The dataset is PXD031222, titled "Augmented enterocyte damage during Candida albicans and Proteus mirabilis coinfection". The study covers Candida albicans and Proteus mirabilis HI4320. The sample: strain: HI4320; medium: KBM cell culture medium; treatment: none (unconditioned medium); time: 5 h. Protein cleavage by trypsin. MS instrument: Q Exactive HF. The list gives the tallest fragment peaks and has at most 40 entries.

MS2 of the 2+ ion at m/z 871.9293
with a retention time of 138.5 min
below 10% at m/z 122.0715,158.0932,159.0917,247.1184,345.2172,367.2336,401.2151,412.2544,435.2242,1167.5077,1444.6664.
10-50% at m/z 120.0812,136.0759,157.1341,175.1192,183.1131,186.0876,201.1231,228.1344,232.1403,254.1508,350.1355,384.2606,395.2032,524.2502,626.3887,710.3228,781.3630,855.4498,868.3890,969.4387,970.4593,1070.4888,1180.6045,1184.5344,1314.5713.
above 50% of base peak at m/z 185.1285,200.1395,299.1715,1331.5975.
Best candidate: LANIFNTTSAWEYGR
Confidence in the match: secure, 99%
Formula: C79H115N21O24; Calculated mass: 1741.8424 Da; Precursor error: +1.0 ppm; Intensity explained: 78%; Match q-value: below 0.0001
Annotation: imm. F 120.0812; imm. Y 136.0759; a2 157.1341; y1-NH3 158.0932; imm. W 159.0917; y1 175.1192; b2 185.1285; internal AN 186.0876; internal NI-CO 200.1395; internal NI 228.1344; y2 232.1403; b3 299.1715; internal EYG 350.1355; a4 384.2606; y3 395.2032; b4 412.2544; y4 524.2502; y5 710.3228; y6 781.3630; y7 868.3890; y8 969.4387; y9 1070.4888; y10-NH3 1167.5077; y10 1184.5344; y11-NH3 1314.5713; y11 1331.5975